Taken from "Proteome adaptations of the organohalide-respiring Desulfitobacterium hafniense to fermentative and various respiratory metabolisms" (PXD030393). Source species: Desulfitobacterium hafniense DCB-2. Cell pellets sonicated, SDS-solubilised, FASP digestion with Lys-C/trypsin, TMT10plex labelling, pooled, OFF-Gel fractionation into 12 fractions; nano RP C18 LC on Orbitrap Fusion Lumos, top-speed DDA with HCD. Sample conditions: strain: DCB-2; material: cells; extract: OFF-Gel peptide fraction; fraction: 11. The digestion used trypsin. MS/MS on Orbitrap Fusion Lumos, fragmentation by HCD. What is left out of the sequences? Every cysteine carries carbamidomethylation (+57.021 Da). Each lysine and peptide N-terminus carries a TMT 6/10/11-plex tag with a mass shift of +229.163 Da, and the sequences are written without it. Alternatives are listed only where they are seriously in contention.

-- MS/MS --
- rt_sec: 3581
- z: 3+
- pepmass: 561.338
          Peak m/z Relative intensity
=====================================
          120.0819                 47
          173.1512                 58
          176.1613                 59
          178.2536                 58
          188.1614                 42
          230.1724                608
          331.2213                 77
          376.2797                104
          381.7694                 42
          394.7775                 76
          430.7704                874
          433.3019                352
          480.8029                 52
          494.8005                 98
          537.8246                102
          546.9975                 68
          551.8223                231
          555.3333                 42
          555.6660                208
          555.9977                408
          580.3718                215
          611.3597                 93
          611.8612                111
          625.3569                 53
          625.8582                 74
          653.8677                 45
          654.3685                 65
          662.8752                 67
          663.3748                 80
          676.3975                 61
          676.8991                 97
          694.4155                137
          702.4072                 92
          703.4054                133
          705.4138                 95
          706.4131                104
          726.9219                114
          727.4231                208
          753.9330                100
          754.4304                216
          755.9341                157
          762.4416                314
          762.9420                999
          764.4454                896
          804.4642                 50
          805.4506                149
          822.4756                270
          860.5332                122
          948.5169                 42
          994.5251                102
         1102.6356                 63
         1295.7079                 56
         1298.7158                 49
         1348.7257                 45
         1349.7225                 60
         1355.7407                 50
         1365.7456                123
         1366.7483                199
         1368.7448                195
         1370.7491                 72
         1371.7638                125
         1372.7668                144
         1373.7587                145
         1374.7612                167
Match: TKGDQNFGK
Match confidence: 99%
Chemical formula: C66[13C]12H127N16[15N]3O21 | Intensity explained: 43% | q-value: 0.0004 | From protein: Putative cell wall binding repeat 2-containing protein (Dhaf_4483, B8FWI6) | Position in protein: 555-563 | Protein's organism: Desulfitobacterium hafniense | Measured neutral mass: 1680.992 Da
Assignments: y1 at 376.2797, y2 at 433.3019, y3 at 580.3718, y4 at 694.4155, y5 at 822.4756, y7 at 994.5251, y8^2+ at 676.3975, b1 at 331.2213, b4 at 860.5332, b4^2+ at 430.7704, b5^2+ at 494.8005, b6 at 1102.6356, b6^2+ at 551.8223, b7^2+ at 625.3569, b8^2+ at 653.8677, y5-17 at 805.4506, parent-18^3+ at 555.3333, parent-17^3+ at 555.6660, F immonium at 120.0819, whole tag at 230.1724, parent-17^3+ isotope at 555.9977, b7^2+ isotope at 625.8582, b8^2+ isotope at 654.3685, y8^2+ isotope at 676.8991